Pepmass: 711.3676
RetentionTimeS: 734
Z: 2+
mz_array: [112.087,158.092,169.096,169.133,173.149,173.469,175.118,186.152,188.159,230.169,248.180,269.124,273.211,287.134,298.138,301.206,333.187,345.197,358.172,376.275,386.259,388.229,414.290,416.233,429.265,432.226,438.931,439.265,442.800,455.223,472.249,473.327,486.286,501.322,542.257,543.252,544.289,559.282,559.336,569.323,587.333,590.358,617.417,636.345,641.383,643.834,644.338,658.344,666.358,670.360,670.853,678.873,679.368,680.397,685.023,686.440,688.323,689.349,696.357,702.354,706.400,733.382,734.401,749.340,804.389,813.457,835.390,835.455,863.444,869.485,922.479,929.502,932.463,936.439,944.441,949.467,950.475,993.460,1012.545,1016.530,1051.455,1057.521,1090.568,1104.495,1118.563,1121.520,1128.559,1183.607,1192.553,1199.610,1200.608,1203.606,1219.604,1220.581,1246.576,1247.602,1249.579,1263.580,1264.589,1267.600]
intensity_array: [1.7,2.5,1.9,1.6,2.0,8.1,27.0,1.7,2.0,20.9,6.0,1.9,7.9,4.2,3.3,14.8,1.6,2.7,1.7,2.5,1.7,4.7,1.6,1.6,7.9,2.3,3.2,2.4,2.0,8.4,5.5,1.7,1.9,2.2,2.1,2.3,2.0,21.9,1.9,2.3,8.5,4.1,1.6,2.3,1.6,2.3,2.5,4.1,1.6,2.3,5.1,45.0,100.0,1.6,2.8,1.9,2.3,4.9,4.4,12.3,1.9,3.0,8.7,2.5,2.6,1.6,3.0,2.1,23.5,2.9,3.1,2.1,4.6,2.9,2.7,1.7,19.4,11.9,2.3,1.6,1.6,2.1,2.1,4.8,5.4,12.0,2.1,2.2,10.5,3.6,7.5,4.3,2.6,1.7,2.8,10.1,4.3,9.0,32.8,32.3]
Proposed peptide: [TMT6plex]-AQGTFESPAER (strong)
Error: +4.0 ppm; Bonds covered: 9 of 10; Measured neutral mass: 1420.721 Da; Order taken from the database: P8-A9
Peaks accounted for: 175.118 is y1, 472.249 is y4, 559.282 is y5, 688.323 is y6, 835.390 is y7, 936.439 is y8, 993.460 is y9, 1121.520 is y10, 301.206 is b1, 429.265 is b2, 486.286 is b3, 587.333 is b4, 734.401 is b5, 863.444 is b6, 950.475 is b7, 1118.563 is b9, 1247.602 is b10, 158.092 is y1-NH3, 287.134 is y2-NH3, 358.172 is y3-NH3, 455.223 is y4-NH3, 542.257 is y5-NH3, 1104.495 is y10-NH3, 569.323 is b4-H2O, 932.463 is b7-H2O, 273.211 is a1, 559.336 is a4, 922.479 is a7, 1090.568 is a9, 1219.604 is a10, 702.354 is precursor-H2O 2+, 298.138 is internal PAE, 112.087 is immonium R-NH3, 230.169 is whole tag

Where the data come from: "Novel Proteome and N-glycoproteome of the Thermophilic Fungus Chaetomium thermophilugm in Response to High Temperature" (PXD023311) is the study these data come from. Origin (species): Thermochaetoides thermophila. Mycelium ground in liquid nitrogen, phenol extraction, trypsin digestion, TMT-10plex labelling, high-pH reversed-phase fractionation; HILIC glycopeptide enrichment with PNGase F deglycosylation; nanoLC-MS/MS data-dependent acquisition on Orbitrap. Sample details: strain: CGMCC 3.17990; material: mycelium; medium: CCM medium; time: 3 days growth; temperature: 30, 50 and 55 °C mixed in one TMT set; fraction: 6. Digestion was done with trypsin. The fragmentation method was HCD, and the measurements were made on Q Exactive Plus.